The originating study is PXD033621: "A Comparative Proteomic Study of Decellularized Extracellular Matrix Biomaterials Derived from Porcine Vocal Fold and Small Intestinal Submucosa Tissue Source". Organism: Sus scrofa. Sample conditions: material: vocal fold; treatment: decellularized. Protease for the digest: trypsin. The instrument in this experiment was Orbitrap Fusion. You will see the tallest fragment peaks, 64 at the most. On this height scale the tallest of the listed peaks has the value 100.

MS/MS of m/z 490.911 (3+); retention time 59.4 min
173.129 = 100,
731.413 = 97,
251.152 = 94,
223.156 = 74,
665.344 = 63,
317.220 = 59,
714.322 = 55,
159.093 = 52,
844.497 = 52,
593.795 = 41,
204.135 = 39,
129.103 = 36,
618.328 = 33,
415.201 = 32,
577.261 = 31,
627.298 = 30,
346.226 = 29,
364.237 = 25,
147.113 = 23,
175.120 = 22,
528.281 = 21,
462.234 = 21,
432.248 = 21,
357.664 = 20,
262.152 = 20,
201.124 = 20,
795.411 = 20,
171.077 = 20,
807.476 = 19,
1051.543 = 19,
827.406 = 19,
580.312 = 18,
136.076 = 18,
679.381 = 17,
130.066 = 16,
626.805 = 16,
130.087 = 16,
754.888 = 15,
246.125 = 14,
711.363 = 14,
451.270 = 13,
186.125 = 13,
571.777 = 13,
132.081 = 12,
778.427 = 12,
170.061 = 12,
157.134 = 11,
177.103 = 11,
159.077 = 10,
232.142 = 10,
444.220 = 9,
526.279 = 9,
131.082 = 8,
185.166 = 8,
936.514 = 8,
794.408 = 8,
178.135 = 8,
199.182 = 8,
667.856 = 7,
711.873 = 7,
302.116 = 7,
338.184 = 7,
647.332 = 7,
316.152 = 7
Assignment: SLQSDLLHDAESR [almost certain, 99%]
Modifications: none | Bonds covered: 8 of 12 | Observed mass: 1469.711 Da | Order taken from the database: S1-L2, S4-L6, A10-E11
Marked peaks:
mz,ion
173.13,a2
175.12,y1
201.12,b2
262.15,y2
316.15,internal-SDL
357.66,y6^2+
444.22,y4-H2O
462.23,y4
571.78,y10^2+
577.26,y5
626.81,y11-H2O^2+
627.30,b6-NH3
714.32,y6
827.41,y7
Likely interfering peptide: HLIWDLGK, charge 2, m/z 491.28; its peaks: y1 147.11, y2 204.14, b2 251.15, y3 317.22, b3 364.24, y4 432.25, y5 618.33, b5 665.34, y6 731.41, b6 778.43, y7 844.50